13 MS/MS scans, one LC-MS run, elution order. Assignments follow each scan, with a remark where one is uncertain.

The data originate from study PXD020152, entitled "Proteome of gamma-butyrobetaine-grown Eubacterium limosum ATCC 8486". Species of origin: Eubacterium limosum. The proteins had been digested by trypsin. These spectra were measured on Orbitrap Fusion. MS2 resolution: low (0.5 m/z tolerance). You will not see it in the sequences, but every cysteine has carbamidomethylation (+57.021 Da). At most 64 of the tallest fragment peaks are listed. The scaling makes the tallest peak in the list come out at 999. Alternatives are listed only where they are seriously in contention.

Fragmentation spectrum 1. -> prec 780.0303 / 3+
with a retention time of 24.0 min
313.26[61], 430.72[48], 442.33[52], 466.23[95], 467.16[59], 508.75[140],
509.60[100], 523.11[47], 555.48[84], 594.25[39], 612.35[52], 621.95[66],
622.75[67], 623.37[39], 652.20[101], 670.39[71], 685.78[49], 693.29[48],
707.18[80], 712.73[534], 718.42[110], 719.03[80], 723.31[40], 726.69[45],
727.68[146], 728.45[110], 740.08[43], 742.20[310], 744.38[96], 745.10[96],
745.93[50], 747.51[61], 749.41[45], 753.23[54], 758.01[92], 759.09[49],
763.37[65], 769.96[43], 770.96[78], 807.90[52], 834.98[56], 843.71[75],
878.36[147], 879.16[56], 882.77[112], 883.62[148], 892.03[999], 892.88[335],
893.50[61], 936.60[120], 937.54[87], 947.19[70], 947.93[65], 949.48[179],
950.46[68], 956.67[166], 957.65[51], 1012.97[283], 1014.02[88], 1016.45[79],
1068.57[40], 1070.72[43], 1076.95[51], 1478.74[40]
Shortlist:
- IAQIEPCHEQN[Deamidated]GVHAADGYAR picked at isotope +1, probability 0.90
Bonds covered: 12 of 20
Residues the ladder does not order: P6-C7, E9-N11, G12-V13, A16-D17, G18-R21
Fragment ions: 892.03 y16(2+); 712.73 y19-18(3+) or y19-17(3+); 742.20 y20(3+); 1012.97 y18(2+); 949.48 b8; 956.67 y17(2+); 508.75 y10(2+); 936.60 b17(2+); 882.77 y16-18(2+); 718.42 y19(3+); 652.20 y6; 466.23 y4; 555.48 b5; 1016.45 y10; 950.46 b8 isotope; 763.37 y14(2+); 313.26 b3; 807.90 b14(2+); 1076.95 y19(2+); 430.72 y8(2+); 723.31 y7

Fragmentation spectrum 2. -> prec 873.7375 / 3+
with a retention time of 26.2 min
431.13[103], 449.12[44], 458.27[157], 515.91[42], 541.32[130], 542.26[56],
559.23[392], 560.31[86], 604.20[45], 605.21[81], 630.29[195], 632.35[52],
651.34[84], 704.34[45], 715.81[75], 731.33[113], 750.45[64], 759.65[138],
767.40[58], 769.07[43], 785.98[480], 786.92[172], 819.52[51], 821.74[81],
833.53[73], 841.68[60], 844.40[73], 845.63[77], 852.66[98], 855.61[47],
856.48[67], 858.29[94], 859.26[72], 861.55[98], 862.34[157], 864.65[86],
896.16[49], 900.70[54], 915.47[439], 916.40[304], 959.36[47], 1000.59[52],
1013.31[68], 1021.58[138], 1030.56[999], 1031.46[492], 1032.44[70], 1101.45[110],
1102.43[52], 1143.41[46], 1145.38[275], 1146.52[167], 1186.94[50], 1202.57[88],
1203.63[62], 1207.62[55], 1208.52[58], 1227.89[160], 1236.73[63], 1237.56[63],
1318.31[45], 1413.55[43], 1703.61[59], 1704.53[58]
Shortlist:
- NNTTQPGDTAGMEVTADPSTPEGTVK picked at isotope +1, probability 0.99
Bonds covered: 14 of 25
Residues the ladder does not order: N1-T3, P6-D8, A10-M12, P18-S19, P21-V25
Fragment ions: 1030.56 y10 or y21(2+); 785.98 b16-18(2+); 915.47 y9; 559.23 b5; 916.40 y9 isotope; 1145.38 y23(2+); 630.29 y6; 458.27 y9(2+); 1021.58 y21-18(2+); 759.65 b15(2+); 731.33 y7; 1101.45 y11; 431.13 b4; 852.66 b17(2+); 1202.57 y12; 560.31 b5 isotope; 651.34 y13(2+); 845.63 y17(2+); 715.81 y14(2+); 750.45 b15-18(2+); 1236.73 b25(2+); 1203.63 y12 isotope; 1703.61 b17; 1704.53 b17 isotope; 1102.43 y11 isotope; 896.16 y18(2+); 515.91 y10(2+)

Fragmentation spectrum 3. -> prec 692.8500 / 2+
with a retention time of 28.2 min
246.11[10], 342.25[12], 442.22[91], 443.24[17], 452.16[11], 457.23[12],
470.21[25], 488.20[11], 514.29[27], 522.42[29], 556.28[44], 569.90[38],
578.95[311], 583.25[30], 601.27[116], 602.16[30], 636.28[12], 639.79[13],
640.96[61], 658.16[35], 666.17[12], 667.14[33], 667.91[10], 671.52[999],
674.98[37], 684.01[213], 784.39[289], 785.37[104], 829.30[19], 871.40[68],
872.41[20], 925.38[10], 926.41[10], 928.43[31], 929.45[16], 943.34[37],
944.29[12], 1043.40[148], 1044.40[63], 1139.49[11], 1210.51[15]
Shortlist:
- LDIN[Deamidated]GSPMNPVAR, probability 0.99
Bonds covered: 9 of 12
Residues the ladder does not order: L1-D2, P7-M8, P10-V11
Fragment ions: 578.95 y11(2+); 784.39 y7; 684.01 precursor-18(2+); 1043.40 y10; 601.27 b6; 785.37 y7 isotope; 442.22 y4; 871.40 y8; 1044.40 y10 isotope; 556.28 y5; 569.90 y11-18(2+); 943.34 b9; 928.43 y9; 602.16 b6 isotope; 583.25 b6-18; 522.42 y10(2+); 514.29 b5; 872.41 y8 isotope; 829.30 b8; 443.24 y4 isotope; 929.45 y9 isotope; 1210.51 b12; 457.23 b4; 944.29 b9 isotope; 246.11 y2; 925.38 b9-18

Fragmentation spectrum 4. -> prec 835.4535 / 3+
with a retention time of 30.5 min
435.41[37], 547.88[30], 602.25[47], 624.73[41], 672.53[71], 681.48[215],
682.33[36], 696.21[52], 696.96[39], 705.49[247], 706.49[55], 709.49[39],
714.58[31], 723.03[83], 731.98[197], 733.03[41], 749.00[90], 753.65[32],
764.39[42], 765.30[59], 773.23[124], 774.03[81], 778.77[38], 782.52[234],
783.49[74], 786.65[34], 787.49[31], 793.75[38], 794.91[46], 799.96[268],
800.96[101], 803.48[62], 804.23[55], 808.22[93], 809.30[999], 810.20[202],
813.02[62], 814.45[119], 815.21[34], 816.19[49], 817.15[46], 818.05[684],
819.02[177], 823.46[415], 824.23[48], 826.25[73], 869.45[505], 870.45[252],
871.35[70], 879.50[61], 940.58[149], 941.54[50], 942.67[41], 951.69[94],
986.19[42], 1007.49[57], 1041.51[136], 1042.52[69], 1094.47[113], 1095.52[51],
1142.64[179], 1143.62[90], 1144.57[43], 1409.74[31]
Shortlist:
- NLIHCAGIQSPGLTTAPAVAVDVAK picked at isotope +1, probability 0.90
Bonds covered: 9 of 24
Residues the ladder does not order: N1-I8, P11-G12, P17-V19, A20-K25
Fragment ions: 809.30 b16-18(2+) or b16-17(2+); 818.05 b16(2+); 869.45 y9; 870.45 y9 isotope; 705.49 y15(2+); 782.52 b15(2+); 681.48 b13(2+); 731.98 b14(2+); 1142.64 y12; 940.58 y10; 1041.51 y11; 1094.47 b10; 951.69 b19(2+); 749.00 y16(2+); 723.03 b14-18(2+); 1042.52 y11 isotope; 813.02 y17(2+); 879.50 b8; 1007.49 b9; 1095.52 b10 isotope; 941.54 y10 isotope; 602.25 y6; 624.73 b12(2+); 435.41 y9(2+); 1409.74 y15; 547.88 b10(2+)

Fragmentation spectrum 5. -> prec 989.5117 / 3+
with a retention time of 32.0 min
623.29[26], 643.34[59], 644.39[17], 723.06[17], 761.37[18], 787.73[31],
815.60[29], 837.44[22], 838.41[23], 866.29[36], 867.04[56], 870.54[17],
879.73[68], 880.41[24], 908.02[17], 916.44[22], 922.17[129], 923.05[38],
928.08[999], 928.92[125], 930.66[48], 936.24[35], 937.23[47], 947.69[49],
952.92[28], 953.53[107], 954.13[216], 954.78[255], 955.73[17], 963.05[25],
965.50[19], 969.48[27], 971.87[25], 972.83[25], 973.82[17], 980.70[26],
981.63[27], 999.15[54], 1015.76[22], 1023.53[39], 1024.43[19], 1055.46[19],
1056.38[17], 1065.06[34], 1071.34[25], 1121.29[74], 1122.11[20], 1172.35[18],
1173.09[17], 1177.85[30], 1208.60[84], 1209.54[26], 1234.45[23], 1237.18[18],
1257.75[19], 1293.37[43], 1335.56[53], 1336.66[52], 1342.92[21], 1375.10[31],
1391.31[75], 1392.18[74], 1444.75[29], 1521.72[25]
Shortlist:
- ALPNSEIMIHQPLGGAQGQSVDVEIYAK picked at isotope +1, probability 0.99
Bonds covered: 13 of 27
Protein's organism: Eubacterium limosum
Residues the ladder does not order: A1-L2, N4-E6, M8-I9, Q11-L13, G14-A16, G18-Q19, S20-V21, D22-V23, E24-I25, Y26-K28
Fragment ions: 928.08 y26(3+); 1208.60 y11; 1391.31 y26(2+); 1121.29 y21(2+); 999.15 y19(2+); 930.66 y18(2+); 1293.37 b25(2+); 1023.53 y9; 1065.06 b21(2+); 1177.85 y22(2+); 815.60 b16(2+); 1444.75 b13; 969.48 b9; 623.29 y5; 1209.54 y11 isotope; 1521.72 y15; 838.41 b8-18; 837.44 y7; 1342.92 y25(2+); 1024.43 y9 isotope

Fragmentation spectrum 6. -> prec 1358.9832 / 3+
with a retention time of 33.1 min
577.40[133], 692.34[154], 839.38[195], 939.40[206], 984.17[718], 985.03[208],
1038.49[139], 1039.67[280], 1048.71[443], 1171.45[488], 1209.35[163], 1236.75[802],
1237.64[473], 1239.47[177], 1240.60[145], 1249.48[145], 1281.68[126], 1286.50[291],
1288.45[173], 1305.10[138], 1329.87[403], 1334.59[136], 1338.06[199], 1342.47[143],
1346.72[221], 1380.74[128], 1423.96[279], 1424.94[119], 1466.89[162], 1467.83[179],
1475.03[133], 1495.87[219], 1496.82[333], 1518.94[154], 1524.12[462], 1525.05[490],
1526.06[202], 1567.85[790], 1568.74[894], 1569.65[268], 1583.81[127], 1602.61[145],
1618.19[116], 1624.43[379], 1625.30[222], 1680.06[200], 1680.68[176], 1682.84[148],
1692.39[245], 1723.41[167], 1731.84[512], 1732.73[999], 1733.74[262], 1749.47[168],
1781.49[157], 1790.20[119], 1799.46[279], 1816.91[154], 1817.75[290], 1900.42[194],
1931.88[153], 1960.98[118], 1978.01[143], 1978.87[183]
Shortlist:
- VLDLGISQISGGSSTSVGGYVEPEKEEDNSAQFDVSDTR picked at isotope +2, probability 0.90
- VLDLGISQISGGSSTSVGGYVEPEKEEDN[Deamidated]SAQFDVSDTR picked at isotope +1, probability 0.05
The 1 Da shift has two readings: isotope or deamidation.
Bonds covered: 18 of 38
Residues the ladder does not order: V1-D3, G5-I6, S7-Q8, G12-S13, S14-T15, S16-V17, G18-V21, P23-D28, A31-Q32, V35-R39
Fragment ions (first sequence): 1236.75 y22(2+); 1567.85 y30(2+); 984.17 y17(2+); 1731.84 y33(2+); 1524.12 y29(2+); 1048.71 y18(2+); 1329.87 y24(2+); 1624.43 y31(2+); 1423.96 y26(2+); 1495.87 y28(2+); 939.40 b9; 839.38 y7; 1978.87 b21 isotope; 1239.47 y11; 692.34 y6; 1816.91 y35(2+); 1240.60 y11 isotope; 1249.48 y36(3+); 1978.01 b21; 1038.49 y9; 577.40 y5; 1475.03 b29(2+); 1583.81 b17-18; 1618.19 b32(2+)

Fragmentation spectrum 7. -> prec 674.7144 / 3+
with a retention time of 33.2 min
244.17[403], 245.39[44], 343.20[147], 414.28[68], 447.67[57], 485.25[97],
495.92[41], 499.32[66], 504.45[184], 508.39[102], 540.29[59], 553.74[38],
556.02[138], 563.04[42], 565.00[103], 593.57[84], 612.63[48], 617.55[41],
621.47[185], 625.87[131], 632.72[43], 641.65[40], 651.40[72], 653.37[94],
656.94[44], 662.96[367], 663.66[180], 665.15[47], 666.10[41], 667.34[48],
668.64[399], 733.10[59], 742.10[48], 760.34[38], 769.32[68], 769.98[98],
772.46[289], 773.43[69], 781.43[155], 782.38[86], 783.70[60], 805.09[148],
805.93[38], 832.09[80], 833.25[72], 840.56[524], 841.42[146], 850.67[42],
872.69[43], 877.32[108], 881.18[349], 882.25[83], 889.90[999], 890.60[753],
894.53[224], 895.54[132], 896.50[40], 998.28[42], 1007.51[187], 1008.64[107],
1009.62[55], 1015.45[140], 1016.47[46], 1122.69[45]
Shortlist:
- LLNQAQLLLDQTN[Deamidated]AAAVPK, probability 0.98
Bonds covered: 10 of 18
Residues the ladder does not order: L1-A5, Q6-L7, T12-A14, P18-K19
Fragment ions: 889.90 b17(2+); 840.56 b16(2+); 244.17 y2; 668.64 precursor-18(3+); 881.18 b17-18(2+); 772.46 y8; 894.53 b8; 1007.51 b9; 621.47 y12(2+); 504.45 b9(2+); 781.43 b7; 805.09 b15(2+); 343.20 y3; 1015.45 y10; 556.02 y11-18(2+); 895.54 b8 isotope; 625.87 b11(2+); 1008.64 b9 isotope; 565.00 y11(2+); 508.39 y10(2+); 485.25 y5; 653.37 y7-18; 782.38 b7 isotope; 651.40 b6-17; 773.43 y8 isotope; 414.28 y4; 499.32 y10-18(2+); 540.29 b5; 742.10 y14(2+); 667.34 b12-18(2+); 1016.47 y10 isotope; 1122.69 b10; 760.34 b14-18(2+)

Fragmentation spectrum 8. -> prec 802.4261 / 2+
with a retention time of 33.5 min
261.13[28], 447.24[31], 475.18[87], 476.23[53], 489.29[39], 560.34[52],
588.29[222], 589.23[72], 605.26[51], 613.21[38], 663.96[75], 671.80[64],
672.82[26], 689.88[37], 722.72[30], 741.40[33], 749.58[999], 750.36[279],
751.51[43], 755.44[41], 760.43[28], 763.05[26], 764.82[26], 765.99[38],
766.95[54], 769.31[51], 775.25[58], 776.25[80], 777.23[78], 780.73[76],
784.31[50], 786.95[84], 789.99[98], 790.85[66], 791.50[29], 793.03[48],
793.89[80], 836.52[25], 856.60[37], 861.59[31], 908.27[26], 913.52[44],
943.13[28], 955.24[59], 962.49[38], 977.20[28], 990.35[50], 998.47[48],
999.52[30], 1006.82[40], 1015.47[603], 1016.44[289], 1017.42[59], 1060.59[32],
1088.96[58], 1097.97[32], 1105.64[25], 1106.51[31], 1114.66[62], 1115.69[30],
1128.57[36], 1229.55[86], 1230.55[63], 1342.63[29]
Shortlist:
- LFIDVPEAIENTNK picked at isotope +1, probability 0.99
Bonds covered: 5 of 13
Residues the ladder does not order: L1-I3, P6-I9, N11-K14
Fragment ions: 1015.47 y9; 1016.44 y9 isotope; 588.29 b5; 1229.55 y11; 793.89 precursor-17(2+); 589.23 b5 isotope; 1230.55 y11 isotope; 1114.66 y10; 476.23 y4; 560.34 a5; 605.26 y5; 793.03 precursor-18(2+); 489.29 b4; 1115.69 y10 isotope

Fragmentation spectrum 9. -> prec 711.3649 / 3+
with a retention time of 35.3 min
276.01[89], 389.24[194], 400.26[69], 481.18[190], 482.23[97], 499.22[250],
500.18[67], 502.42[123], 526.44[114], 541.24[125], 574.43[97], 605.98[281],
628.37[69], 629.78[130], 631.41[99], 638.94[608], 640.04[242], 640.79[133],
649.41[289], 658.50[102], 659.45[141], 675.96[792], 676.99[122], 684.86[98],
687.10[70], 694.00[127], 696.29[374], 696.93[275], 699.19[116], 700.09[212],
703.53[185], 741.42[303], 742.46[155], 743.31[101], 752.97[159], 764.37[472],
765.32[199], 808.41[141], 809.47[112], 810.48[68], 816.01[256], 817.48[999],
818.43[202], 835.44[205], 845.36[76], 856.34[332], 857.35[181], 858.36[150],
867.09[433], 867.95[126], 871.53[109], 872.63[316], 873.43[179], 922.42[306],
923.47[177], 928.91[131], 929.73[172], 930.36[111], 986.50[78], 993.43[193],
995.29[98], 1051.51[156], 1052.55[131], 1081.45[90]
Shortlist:
- AAGTVVQ[Deamidated]LDPQESADFLLEK, probability 0.98
Bonds covered: 14 of 19
Protein's organism: Eubacterium limosum
Residues the ladder does not order: A1-V5, P10-Q11
Fragment ions: 817.48 y14(2+); 675.96 b14-18(2+); 638.94 y11(2+); 764.37 y6; 867.09 y15(2+); 696.29 y12(2+); 856.34 b9; 872.63 b17(2+); 922.42 y8; 741.42 b8; 649.41 y5; 605.98 b12(2+); 816.01 b16(2+); 499.22 b6; 835.44 y7; 765.32 y6 isotope; 389.24 y3; 993.43 b19(2+); 857.35 b9 isotope; 923.47 y8 isotope; 752.97 y13(2+); 1051.51 y9; 928.91 b18(2+); 1052.55 y9 isotope; 541.24 b11(2+); 502.42 y4; 526.44 y9(2+); 684.86 b14(2+); 1081.45 b11; 276.01 y2; 986.50 y18-18(2+); 628.37 b7; 400.26 b5; 500.18 b6 isotope

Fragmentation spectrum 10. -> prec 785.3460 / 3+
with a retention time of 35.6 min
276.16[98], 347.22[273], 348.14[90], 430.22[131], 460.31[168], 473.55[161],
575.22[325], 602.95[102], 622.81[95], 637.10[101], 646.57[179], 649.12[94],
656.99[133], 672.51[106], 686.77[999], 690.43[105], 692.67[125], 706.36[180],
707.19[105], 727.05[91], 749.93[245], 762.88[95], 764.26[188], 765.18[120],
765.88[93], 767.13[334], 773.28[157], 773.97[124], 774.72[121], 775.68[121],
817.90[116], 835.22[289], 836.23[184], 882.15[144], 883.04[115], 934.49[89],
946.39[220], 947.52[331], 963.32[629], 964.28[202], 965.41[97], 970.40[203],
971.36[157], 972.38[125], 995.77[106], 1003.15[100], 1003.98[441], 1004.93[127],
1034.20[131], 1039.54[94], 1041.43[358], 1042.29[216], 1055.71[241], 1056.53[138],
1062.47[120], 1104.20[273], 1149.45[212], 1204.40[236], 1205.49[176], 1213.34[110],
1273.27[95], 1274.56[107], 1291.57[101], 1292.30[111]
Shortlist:
- DQADFETYAYSVQDEMIAEK picked at isotope +1, probability 0.99
Bonds covered: 15 of 19
Residues the ladder does not order: D1-Q2, A3-D4, F5-E6, D14-E15
Fragment ions: 686.77 b12-18(2+); 963.32 y8; 1003.98 b17(2+); 1041.43 b9; 947.52 b16(2+); 575.22 y10(2+); 835.22 y7; 347.22 y3; 1104.20 b19(2+); 1055.71 y18(2+); 1204.40 b10; 946.39 y8-17; 1042.29 b9 isotope; 1149.45 y10; 970.40 b8; 964.28 y8 isotope; 836.23 y7 isotope; 706.36 b6; 646.57 b11(2+); 1205.49 b10 isotope; 460.31 y4; 971.36 b8 isotope; 882.15 b15(2+); 656.99 y11(2+); 430.22 b4; 692.67 y12(2+); 773.97 y13(2+); 1062.47 y9; 707.19 b6 isotope; 602.95 b10(2+); 1291.57 b11; 276.16 y2; 1039.54 b18(2+)

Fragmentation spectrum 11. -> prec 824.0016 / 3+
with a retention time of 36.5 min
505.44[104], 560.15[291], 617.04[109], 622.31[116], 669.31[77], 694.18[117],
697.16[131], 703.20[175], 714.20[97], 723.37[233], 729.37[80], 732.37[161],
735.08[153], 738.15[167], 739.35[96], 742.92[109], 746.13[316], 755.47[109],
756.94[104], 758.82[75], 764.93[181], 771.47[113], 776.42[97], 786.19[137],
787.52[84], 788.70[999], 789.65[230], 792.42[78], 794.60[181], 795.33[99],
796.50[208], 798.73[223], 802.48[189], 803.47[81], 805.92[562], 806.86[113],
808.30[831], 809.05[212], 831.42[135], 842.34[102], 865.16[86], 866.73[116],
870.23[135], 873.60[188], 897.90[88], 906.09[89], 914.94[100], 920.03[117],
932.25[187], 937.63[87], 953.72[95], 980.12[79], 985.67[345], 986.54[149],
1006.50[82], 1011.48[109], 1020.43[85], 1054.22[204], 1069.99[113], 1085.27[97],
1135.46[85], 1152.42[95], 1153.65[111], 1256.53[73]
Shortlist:
- AEETEPEEIDLEVDFEDDSEE picked at isotope +1, probability 0.90
Bonds covered: 6 of 20
Protein's organism: Eubacterium limosum
Residues the ladder does not order: A1-E5, P6-E7, E8-L11, E12-V13, E16-E21
Fragment ions: 560.15 b5; 723.37 y6; 786.19 b7; 870.23 y7; 742.92 b13(2+); 1256.53 b11

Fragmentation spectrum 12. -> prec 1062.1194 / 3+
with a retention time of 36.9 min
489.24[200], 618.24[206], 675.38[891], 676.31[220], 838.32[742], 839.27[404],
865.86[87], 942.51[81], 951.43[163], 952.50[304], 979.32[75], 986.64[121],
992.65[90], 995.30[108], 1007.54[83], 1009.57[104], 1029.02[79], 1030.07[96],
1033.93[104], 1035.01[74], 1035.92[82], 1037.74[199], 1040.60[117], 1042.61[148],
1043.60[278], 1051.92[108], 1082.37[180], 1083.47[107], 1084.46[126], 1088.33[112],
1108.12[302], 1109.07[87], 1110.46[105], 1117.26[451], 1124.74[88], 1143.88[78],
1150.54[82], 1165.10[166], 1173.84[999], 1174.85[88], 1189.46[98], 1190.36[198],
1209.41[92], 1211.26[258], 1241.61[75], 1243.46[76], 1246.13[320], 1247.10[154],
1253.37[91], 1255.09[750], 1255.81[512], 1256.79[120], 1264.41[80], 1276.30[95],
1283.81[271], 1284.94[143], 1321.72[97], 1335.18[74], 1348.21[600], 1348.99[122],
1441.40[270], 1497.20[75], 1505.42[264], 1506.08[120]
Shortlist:
- LEYDEDDQGGKDYSDELEMLYGEWQR picked at isotope +1, probability 0.90
Bonds covered: 9 of 25
Residues the ladder does not order: L1-Q8, G9-D15, E16-E18, W24-Q25
Fragment ions: 1173.84 b20(2+); 675.38 y5; 1255.09 b21(2+); 838.32 y6; 1348.21 b23(2+); 1117.26 b19(2+); 839.27 y6 isotope; 1246.13 b21-18(2+); 1108.12 b19-18(2+); 1283.81 b22(2+); 1505.42 b25(2+); 676.31 y5 isotope; 618.24 y4; 489.24 y3; 1082.37 y8; 951.43 y7; 1042.61 b18-18(2+); 1088.33 y18(2+); 1083.47 y8 isotope; 865.86 b15(2+)

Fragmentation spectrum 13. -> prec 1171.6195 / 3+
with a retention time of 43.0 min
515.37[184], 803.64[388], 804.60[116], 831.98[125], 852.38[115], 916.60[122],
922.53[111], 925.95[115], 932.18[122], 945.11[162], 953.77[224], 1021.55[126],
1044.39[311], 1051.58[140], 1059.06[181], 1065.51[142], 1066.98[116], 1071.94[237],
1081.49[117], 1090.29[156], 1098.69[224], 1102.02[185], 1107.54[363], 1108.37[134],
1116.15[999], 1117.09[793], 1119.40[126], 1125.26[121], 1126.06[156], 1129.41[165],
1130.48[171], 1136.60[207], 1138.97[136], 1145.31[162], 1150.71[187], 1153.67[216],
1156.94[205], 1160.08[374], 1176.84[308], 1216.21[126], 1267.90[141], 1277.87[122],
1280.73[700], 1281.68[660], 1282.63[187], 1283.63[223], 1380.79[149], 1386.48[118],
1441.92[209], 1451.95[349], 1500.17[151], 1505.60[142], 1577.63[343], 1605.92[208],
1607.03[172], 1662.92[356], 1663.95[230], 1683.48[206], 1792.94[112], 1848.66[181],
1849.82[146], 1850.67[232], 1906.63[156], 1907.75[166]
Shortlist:
- KDFAEN[Deamidated]EMVENLLDAEGPEVLPITLIDGVLVK picked at isotope +1, probability 0.40
- KDFAENEMVENLLDAEGPEVLPITLIDGVLVK picked at isotope +2, probability 0.30
- KDFAENEMVEN[Deamidated]LLDAEGPEVLPITLIDGVLVK picked at isotope +1, probability 0.15
- none of these, probability 0.15
The 1 Da shift has two readings: isotope or deamidation.
Fragment ions (first sequence): 1116.15 b20(2+); 1280.73 y12; 1281.68 y12 isotope; 803.64 y15(2+); 1160.08 y22(2+); 1107.54 b20-18(2+); 1662.92 y16; 1577.63 b29(2+); 1663.95 y16 isotope; 953.77 b17(2+); 1441.92 b26(2+); 1605.92 y15; 1683.48 b31(2+) or y31-18(2+); 1150.71 y11-17 or y22-18(2+); 515.37 y5; 1607.03 y15 isotope; 1907.75 b17 isotope; 1906.63 b17; 1065.51 b9; 831.98 y16(2+); 1277.87 b23(2+); 932.18 y18(2+); 1066.98 b19(2+)